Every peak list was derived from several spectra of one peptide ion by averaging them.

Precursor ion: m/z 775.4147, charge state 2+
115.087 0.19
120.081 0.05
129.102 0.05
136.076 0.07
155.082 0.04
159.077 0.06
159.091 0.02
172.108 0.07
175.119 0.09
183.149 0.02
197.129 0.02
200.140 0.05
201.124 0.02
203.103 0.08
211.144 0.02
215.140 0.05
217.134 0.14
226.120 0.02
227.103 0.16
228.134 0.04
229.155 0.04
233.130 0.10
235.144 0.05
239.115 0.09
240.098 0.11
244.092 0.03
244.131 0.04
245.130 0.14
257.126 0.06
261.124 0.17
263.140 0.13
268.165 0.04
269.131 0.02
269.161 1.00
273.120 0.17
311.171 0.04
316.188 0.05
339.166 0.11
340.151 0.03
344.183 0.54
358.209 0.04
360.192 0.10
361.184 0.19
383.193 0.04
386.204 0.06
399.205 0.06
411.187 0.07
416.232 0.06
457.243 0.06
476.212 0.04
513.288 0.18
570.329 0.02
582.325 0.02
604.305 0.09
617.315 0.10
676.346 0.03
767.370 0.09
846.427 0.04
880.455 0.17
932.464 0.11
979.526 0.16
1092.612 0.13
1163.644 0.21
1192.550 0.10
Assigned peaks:
y10 1163.644
y3 361.184
y7 880.455
y8 979.526
y9 1092.612
y5 604.305
y1 175.119
y6 767.370
Imm-Y 136.076
b2 159.077
y4 476.212
y10²⁺ 582.325
Proposed sequence: SAN(deam)IALVLYKDGER [secure, 99%]
Modified residues: deamidation on N3
Formula: C68H112N18O23
Theoretical neutral mass: 1548.8148 Da
Explained intensity: 21%
Protein match: Large ribosomal subunit protein uL2 (rplB, P60422)
Protein positions: 88-101
Stretches of unproven order: S1-A2, N3-I4, G12-E13

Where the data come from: The biological material was derived from Escherichia coli. Note that fragmentation was by HCD.